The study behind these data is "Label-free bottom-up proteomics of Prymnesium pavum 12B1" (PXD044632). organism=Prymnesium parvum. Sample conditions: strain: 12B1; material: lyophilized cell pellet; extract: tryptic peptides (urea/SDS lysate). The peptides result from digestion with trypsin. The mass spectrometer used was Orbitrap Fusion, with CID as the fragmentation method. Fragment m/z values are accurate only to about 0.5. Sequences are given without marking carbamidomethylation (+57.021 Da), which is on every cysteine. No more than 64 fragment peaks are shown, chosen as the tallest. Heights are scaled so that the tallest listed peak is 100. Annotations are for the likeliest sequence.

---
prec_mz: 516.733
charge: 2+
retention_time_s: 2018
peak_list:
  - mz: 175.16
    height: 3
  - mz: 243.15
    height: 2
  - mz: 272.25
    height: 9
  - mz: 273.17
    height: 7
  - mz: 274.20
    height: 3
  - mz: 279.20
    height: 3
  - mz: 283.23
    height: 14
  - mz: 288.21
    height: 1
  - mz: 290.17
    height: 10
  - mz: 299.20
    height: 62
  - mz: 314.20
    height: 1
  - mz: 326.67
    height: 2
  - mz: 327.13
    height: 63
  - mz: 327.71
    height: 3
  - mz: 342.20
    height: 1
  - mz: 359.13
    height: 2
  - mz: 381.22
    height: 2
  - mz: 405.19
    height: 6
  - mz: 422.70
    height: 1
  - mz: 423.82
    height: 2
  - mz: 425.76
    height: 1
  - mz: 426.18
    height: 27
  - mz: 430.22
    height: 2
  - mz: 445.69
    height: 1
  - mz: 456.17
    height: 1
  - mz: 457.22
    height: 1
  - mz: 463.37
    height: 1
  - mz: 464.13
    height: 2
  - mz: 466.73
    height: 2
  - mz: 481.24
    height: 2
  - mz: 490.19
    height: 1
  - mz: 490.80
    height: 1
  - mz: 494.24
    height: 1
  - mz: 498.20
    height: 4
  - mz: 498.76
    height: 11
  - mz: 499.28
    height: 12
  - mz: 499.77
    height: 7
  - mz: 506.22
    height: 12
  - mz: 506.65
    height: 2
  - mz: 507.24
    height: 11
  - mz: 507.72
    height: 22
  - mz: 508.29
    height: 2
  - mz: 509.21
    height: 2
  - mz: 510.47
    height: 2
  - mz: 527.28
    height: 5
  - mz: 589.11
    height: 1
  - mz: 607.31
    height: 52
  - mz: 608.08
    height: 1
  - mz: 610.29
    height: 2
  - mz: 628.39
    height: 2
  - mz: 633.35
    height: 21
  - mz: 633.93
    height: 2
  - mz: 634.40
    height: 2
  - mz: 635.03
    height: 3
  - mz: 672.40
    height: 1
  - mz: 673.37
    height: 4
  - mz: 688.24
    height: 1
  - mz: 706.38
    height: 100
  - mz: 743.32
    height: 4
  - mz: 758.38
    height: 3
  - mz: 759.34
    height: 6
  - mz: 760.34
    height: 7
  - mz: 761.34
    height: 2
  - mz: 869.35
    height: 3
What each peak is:
ion	m/z
y1	175.16
y2-18	272.25
y2	290.17
a2	299.20
b2	327.13
y3	405.19
b3	426.18
a4	499.28
y4	506.22
prec-18^2	507.72
b4	527.28
y5	607.31
b5-18	610.29
y6	706.38
b6	743.32
y7	869.35
Rank 1: YYVTTDDR
ID confidence: confident, 99%
PTMs: none; Chemical formula: C45H65N11O17; Theoretical neutral mass: 1031.4560 Da; Intensity explained: 71%; Bond coverage: 7 of 7; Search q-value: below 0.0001; Protein's organism: Prymnesium parvum